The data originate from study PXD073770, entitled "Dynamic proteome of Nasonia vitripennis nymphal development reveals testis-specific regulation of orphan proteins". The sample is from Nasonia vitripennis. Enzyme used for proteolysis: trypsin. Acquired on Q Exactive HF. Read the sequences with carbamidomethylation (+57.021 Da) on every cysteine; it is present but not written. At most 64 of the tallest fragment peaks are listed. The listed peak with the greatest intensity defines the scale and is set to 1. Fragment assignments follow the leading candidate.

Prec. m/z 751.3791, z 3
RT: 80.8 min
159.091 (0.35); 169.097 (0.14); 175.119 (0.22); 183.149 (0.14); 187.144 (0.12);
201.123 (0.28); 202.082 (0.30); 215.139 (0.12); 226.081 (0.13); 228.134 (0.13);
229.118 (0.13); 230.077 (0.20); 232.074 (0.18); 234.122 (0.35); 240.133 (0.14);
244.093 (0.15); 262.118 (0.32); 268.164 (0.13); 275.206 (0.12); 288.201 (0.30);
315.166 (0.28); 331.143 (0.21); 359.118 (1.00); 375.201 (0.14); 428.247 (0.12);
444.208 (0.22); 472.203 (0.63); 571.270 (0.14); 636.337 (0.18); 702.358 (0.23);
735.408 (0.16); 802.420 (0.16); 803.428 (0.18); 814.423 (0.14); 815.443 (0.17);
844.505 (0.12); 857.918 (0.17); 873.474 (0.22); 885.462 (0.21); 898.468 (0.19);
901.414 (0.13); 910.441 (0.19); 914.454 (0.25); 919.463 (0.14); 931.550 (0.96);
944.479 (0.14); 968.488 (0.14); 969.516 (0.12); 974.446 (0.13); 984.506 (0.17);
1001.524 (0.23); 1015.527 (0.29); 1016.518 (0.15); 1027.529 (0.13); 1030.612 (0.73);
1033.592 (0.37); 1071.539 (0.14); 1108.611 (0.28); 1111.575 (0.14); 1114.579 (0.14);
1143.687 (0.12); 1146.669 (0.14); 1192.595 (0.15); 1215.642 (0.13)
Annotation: y6 = 636.337, y7 = 735.408, y8 = 898.468, y10 = 1108.611, b2 = 232.074, b3 = 331.143, b9 = 984.506
What it could be:
1. ACVIANQLNCPLYVTAVMSK: probable
Elemental formula: C97H162N26O29S3; Calculated mass: 2251.1163 Da; Backbone bonds with an ion: 7 of 19; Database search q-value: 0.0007; Protein match: dihydropyrimidinase (A0A7M7H885); Measured neutral mass: 2251.115 Da